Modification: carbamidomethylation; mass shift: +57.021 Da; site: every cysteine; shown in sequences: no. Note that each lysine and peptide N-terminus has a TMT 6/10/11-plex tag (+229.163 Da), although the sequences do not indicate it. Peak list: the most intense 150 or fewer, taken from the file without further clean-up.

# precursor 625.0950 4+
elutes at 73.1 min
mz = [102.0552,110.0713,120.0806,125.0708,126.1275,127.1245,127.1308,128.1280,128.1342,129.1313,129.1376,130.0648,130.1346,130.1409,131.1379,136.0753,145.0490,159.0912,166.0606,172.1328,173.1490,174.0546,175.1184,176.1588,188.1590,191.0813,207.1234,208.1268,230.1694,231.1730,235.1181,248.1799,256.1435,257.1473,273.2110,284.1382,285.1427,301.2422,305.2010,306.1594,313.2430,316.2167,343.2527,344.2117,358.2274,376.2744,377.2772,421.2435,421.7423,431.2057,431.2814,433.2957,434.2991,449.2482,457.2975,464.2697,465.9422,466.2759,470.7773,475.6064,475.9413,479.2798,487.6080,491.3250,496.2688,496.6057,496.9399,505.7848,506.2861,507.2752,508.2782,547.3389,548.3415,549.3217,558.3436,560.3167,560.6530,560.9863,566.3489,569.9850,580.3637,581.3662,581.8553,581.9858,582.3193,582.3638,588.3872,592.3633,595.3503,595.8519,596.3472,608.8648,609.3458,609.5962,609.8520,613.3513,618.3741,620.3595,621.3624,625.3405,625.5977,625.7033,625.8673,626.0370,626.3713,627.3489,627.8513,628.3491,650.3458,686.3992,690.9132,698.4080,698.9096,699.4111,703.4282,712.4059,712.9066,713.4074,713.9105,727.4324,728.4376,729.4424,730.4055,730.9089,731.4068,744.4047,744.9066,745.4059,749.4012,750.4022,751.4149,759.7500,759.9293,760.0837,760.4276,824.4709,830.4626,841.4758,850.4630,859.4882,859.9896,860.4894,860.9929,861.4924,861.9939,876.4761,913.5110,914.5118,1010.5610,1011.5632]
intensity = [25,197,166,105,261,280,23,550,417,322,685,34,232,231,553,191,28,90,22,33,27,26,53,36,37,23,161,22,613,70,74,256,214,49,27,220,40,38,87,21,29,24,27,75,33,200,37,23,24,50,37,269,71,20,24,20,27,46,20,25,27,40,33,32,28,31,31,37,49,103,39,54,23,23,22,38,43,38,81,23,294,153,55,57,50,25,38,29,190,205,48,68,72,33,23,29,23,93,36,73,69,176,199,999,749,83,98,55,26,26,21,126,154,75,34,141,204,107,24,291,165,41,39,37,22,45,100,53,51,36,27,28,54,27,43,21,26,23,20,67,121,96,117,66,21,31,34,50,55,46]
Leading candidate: NYIEM[+15.9949]KPHPWFFGK (confidence 99%)
Modifications: oxidation on M5
Elemental formula: C112[13C]12H180N23[15N]3O26S
Share of listed intensity explained: 49%
Observed mass: 2496.351 Da
Order not fixed by the main ion series: M5-K6, P7-H8
Peak identities: 102.0552 [E immonium]; 110.0713 [H immonium]; 120.0806 [F immonium]; 126.1275 [reporter ion]; 127.1245 [reporter ion]; 127.1308 [reporter ion]; 128.1280 [reporter ion]; 128.1342 [reporter ion]; 129.1313 [reporter ion]; 129.1376 [reporter ion]; 130.1346 [reporter ion]; 130.1409 [reporter ion]; 131.1379 [reporter ion]; 136.0753 [Y immonium]; 159.0912 [W immonium]; 230.1694 [tag ion]; 231.1730 [tag ion 13C]; 316.2167 [a1]; 344.2117 [b1]; 376.2744 [y1]; 377.2772 [y1 13C]; 431.2057 [PWF internal]; 433.2957 [y2]; 434.2991 [y2 13C]; 479.2798 [a2]; 496.6057 [b8 3+]; 496.9399 [b8 3+ 13C]; 505.7848 [y6 2+]; 507.2752 [b2]; 508.2782 [b2 13C]; 580.3637 [y3]; 581.3662 [y3 13C]; 592.3633 [a3]; 620.3595 [b3]; 621.3624 [b3 13C]; 627.3489 [b6 2+]; 627.8513 [b6 2+ 13C]; 628.3491 [b6 2+ 13C2]; 727.4324 [y4]; 728.4376 [y4 13C]; 729.4424 [y4 13C2]; 744.4047 [b8 2+]; 749.4012 [b4]; 750.4022 [b4 13C]; 913.5110 [y5]; 1010.5610 [y6]; 1011.5632 [y6 13C]

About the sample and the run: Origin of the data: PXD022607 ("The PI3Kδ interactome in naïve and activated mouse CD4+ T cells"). The sample analysed here came from Mus musculus. Sample conditions: material: CD4+ T cell blasts; extract: streptavidin affinity purification; mixed: p110δ-AviTag vs control pull-down, unstimulated vs TCR-stimulated. Proteolytic enzyme: trypsin. Fragmentation by HCD; spectra measured on Q Exactive Plus.